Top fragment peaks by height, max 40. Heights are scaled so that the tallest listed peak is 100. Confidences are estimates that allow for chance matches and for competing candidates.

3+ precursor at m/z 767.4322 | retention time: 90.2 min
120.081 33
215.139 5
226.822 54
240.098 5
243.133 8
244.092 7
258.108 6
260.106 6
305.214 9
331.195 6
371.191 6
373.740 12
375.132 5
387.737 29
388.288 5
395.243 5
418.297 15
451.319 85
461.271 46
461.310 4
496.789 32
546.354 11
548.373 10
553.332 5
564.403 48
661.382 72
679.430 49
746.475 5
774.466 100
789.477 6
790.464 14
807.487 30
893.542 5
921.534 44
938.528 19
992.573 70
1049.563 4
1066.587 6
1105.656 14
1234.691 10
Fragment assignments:
ion	m/z
Imm-F	120.081
internal LE-CO	215.139
internal EQ-H2O	240.098
internal LE	243.133
internal QD	244.092
internal EQ	258.108
internal QM	260.106
intact tag	305.214
internal LEQ	371.191
internal MQD	375.132
y4-H2O²⁺	395.243
b1	418.297
y1	451.319
b2	546.354
y2	564.403
b3	661.382
y3	679.430
a4	746.475
b4	774.466
y4-H2O	789.477
y4-NH3	790.464
y4	807.487
a5	893.542
b5	921.534
y5	938.528
b6	992.573
y6-NH3	1049.563
y6	1066.587
b7	1105.656
b8	1234.691
Possible sequences: {"[+304.2071]-LQDIFALEQMQDLK[+304.2071]": 0.99}
Elemental formula: C91[13C]14H172N20[15N]4O30S; Explained intensity: 78%; Bond coverage: 13 of 13; Protein's organism: Bdellovibrio bacteriovorus; Precursor neutral mass: 2299.275 Da; Order taken from the database: none

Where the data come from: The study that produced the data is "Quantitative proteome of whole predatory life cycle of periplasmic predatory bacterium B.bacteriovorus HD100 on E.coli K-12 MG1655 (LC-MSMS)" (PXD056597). The sample derives from Bdellovibrio bacteriovorus HD100. Conditions of this sample: strain: HD100 and K-12 MG1655; material: cell pellet; genotype: wild type; medium: Ca/HEPES buffer. Enzyme: trypsin. Which instrument? Orbitrap Fusion Lumos.